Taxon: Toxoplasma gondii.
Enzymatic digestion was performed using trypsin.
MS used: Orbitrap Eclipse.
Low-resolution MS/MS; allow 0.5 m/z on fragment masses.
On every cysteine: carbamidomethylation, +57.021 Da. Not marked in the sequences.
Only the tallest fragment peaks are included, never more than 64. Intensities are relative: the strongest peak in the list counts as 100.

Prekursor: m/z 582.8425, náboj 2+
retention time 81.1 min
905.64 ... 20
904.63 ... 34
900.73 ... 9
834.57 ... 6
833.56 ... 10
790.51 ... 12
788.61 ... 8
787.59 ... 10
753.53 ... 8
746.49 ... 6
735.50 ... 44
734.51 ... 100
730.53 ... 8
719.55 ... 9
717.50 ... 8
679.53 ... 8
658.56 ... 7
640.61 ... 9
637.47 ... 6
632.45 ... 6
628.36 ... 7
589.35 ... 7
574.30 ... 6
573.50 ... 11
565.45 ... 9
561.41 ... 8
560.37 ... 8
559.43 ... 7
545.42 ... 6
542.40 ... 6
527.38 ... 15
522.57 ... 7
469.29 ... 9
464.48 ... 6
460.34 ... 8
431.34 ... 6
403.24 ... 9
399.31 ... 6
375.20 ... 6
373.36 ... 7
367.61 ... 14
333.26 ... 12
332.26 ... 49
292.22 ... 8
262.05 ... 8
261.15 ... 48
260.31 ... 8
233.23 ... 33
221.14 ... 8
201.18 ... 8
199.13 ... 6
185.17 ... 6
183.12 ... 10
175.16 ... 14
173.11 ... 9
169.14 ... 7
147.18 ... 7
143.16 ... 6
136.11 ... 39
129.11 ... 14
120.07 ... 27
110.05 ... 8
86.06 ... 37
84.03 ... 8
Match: LFAVPYVSLR
Match confidence: 99%
Modifications: none
Chemical formula: C57H89N13O13
Calculated monoisotopic mass: 1163.6703 Da
Mass error: +0.1 ppm
Bond coverage: 6 of 9
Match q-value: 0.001
From protein: Uncharacterized protein (TGME49_289700, S8GHN0)
Residues: 151-160
Neutral mass: 1163.670 Da
Order not fixed by the main ion series: L1-F2, Y6-V7, S8-L9
Explained peaks:
905.64 ... 20 y8 iso1
904.63 ... 34 y8
900.73 ... 9 unassigned
834.57 ... 6 y7 iso1
833.56 ... 10 y7
790.51 ... 12 b7
788.61 ... 8 unassigned
787.59 ... 10 unassigned
753.53 ... 8 unassigned
746.49 ... 6 unassigned
735.50 ... 44 y6 iso1
734.51 ... 100 y6
730.53 ... 8 unassigned
719.55 ... 9 unassigned
717.50 ... 8 y6-NH3
679.53 ... 8 unassigned
658.56 ... 7 unassigned
640.61 ... 9 unassigned
637.47 ... 6 y5
632.45 ... 6 unassigned
628.36 ... 7 unassigned
589.35 ... 7 unassigned
574.30 ... 6 unassigned
573.50 ... 11 unassigned
565.45 ... 9 unassigned
561.41 ... 8 unassigned
560.37 ... 8 unassigned
559.43 ... 7 unassigned
545.42 ... 6 unassigned
542.40 ... 6 unassigned
527.38 ... 15 unassigned
522.57 ... 7 unassigned
469.29 ... 9 unassigned
464.48 ... 6 unassigned
460.34 ... 8 unassigned
431.34 ... 6 b4
403.24 ... 9 a4
399.31 ... 6 unassigned
375.20 ... 6 y3
373.36 ... 7 unassigned
367.61 ... 14 unassigned
333.26 ... 12 unassigned
332.26 ... 49 b3
292.22 ... 8 unassigned
262.05 ... 8 unassigned
261.15 ... 48 b2
260.31 ... 8 unassigned
233.23 ... 33 a2
221.14 ... 8 unassigned
201.18 ... 8 unassigned
199.13 ... 6 unassigned
185.17 ... 6 unassigned
183.12 ... 10 unassigned
175.16 ... 14 y1
173.11 ... 9 unassigned
169.14 ... 7 unassigned
147.18 ... 7 unassigned
143.16 ... 6 unassigned
136.11 ... 39 imm. Y
129.11 ... 14 unassigned
120.07 ... 27 imm. F
110.05 ... 8 unassigned
86.06 ... 37 unassigned
84.03 ... 8 unassigned